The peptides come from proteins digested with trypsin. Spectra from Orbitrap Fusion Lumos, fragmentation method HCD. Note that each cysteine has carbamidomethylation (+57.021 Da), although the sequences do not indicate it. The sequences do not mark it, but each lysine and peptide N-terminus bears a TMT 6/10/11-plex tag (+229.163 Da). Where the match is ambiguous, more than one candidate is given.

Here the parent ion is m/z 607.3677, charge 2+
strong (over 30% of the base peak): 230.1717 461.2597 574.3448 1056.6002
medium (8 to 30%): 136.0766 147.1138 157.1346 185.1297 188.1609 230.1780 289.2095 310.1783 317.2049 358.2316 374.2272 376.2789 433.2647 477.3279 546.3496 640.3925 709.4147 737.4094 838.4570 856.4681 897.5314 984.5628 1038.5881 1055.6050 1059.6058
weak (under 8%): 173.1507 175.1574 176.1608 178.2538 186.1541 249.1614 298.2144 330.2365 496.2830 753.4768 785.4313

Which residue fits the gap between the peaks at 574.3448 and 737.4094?
Between the peaks lies a gap of 163.0646, matching tyrosine (Y), for which the residue mass is 163.0633.

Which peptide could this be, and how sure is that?
SGSLYTK
Probability correct: 0.99

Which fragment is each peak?
| m/z | ion |
|---|---|
| 376.2789 | y_1 |
| 477.3279 | y_2 |
| 640.3925 | y_3 |
| 753.4768 | y_4 |
| 897.5314 | y_6 |
| 317.2049 | b_1 |
| 374.2272 | b_2 |
| 461.2597 | b_3 |
| 574.3448 | b_4 |
| 737.4094 | b_5 |
| 838.4570 | b_6 |
| 289.2095 | a_1 |
| 433.2647 | a_3 |
| 546.3496 | a_4 |
| 709.4147 | a_5 |
| 136.0766 | immonium Y |
| 230.1717 | cleaved tag |